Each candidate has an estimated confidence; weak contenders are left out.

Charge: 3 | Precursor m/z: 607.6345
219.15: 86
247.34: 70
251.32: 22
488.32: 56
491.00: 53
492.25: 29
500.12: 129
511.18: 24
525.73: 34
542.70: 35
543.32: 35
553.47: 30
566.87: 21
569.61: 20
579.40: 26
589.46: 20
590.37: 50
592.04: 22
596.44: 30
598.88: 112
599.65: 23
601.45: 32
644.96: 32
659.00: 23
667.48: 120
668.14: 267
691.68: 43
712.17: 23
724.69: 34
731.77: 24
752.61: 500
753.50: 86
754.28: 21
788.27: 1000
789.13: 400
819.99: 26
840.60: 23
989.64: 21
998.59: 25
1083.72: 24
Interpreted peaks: 1083.72 y9 | 542.70 y9++ | 667.48 y11++ +LH | 752.61 y13++ +GL | 788.27 y14++ +A | 247.34 b2 +DM | 488.32 b5 +AGL | 601.45 b6 +L | 998.59 b9 +HPY | 500.12 b9++ | 219.15 a2
Likeliest peptide: DMAGLLHPYDAYDLVK
Chance of being right: 99%
Mods: none
Chemical formula: C83H125N19O25S
Intensity explained: 57%
Backbone bonds with an ion: 6 of 15
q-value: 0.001

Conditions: Species listed for the study: Bathymodiolus thermophilus and Bathymodiolus azoricus. Sample conditions: material: gill tissue. Proteins were proteolysed with trypsin. Low-resolution MS/MS; allow 0.5 m/z on fragment masses.